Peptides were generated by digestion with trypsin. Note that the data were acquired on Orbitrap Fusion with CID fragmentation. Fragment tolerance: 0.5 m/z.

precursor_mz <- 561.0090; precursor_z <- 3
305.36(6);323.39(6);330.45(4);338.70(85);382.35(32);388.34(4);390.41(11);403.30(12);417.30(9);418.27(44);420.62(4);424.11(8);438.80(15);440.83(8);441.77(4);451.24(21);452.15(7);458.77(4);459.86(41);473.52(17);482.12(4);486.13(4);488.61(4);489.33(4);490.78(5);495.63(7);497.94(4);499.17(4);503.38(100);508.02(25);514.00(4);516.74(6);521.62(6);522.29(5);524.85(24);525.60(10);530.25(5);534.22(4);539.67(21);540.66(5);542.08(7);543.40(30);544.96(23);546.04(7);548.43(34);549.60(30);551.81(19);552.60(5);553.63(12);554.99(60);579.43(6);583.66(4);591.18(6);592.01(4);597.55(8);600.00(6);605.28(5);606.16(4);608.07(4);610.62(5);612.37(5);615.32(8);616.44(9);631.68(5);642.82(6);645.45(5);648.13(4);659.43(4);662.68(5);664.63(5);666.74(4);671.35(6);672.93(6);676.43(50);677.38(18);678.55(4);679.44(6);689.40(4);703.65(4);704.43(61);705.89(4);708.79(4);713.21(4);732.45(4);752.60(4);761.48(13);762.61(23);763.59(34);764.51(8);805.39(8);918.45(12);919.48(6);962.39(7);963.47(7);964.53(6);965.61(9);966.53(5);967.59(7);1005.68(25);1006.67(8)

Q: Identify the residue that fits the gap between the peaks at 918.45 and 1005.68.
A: The gap comes to 87.23. The residue that fits is serine (S), residue mass 87.03.

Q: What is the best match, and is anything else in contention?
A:
1) (+304.21)-ASSVGVLSPQK(+304.21) 0.99

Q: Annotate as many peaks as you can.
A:
338.70 y3++
382.35 y4++
403.30 b6++
438.80 y5++
451.24 y1
452.15 y1 iso1
459.86 b7++
503.38 b8++
508.02 y7-H2O++
551.81 b9++
554.99 precursor-H2O+++
579.43 y2
676.43 y3
677.38 y3 iso1
763.59 y4
764.51 y4 iso1
805.39 b6
918.45 b7
919.48 b7 iso1
1005.68 b8
1006.67 b8 iso1

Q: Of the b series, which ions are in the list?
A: b6, b7, b8 and b9.